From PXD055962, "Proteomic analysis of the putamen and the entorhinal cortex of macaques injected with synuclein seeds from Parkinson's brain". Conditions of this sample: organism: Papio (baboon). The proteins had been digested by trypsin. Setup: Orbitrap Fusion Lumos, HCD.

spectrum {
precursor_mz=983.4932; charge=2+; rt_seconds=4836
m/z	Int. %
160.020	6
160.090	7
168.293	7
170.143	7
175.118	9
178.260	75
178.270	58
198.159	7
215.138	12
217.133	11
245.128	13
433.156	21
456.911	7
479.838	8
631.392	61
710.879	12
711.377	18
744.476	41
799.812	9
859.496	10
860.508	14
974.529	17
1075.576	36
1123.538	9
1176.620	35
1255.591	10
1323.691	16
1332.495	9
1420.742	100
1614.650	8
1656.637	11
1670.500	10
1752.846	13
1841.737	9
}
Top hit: ITSDEPFTTDDIPVFLR, very strong
Molecular formula: C89H136N20O30 | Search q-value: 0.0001 | From protein: Ataxin-10 (ATXN10, A0A096NKR4) | Protein positions: 254-270 | Observed mass: 1964.972 Da | Order taken from the database: I1-T2, S3-E5, P13-L16
Marked peaks: 1420.742 = y12, 631.392 = y5, 744.476 = y6, 1075.576 = y9, 1176.620 = y10, 433.156 = int(TSDE), 711.377 = y12++ M+1, 974.529 = y8, 1323.691 = y11, 245.128 = int(PF), 215.138 = b2, 710.879 = y12++, 217.133 = int(PF-CO), 859.496 = y7, 175.118 = y1